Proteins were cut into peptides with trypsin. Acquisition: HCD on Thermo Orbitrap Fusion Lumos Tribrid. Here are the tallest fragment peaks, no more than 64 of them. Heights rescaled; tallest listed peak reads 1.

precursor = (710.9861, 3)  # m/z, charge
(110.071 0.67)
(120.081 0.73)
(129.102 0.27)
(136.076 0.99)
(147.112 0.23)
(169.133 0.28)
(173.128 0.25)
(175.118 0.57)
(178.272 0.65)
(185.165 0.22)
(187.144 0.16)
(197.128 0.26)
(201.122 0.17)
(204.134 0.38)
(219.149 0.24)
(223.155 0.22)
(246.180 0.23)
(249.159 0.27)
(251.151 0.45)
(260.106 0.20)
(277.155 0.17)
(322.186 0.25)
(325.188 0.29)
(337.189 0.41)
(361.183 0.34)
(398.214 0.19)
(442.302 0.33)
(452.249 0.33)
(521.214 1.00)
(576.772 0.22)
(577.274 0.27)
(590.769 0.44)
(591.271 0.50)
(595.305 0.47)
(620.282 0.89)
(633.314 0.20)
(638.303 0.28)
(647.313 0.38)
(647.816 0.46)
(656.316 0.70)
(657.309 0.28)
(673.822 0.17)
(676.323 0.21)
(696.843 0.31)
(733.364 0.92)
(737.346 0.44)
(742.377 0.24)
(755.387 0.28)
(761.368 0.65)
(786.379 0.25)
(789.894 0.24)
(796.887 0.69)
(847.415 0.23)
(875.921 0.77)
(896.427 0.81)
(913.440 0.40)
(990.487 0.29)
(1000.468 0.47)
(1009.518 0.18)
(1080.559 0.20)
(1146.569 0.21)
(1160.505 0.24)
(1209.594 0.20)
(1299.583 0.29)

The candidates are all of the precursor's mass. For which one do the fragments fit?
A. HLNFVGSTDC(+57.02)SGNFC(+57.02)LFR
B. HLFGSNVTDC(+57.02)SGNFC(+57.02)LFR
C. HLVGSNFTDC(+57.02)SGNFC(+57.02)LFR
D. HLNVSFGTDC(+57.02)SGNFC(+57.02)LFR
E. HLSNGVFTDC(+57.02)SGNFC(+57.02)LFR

Candidate B. Matched b and y ions by option: 9 for A, 11 for B, 9 for C, 9 for D and 9 for E.

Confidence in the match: confident, 99%
Matched peaks: Imm-F = 120.081, b(6) = 656.316, Imm-H = 110.071, y(1) = 175.118, y(4) = 595.305, y(8) = 1000.468, b(2) = 251.151, y(7) = 913.440, b(7) = 755.387, b(6)-H2O = 638.303, y(2) = 322.186, y(9) = 1160.505, y(5) = 742.377, a(2) = 223.155, b(3) = 398.214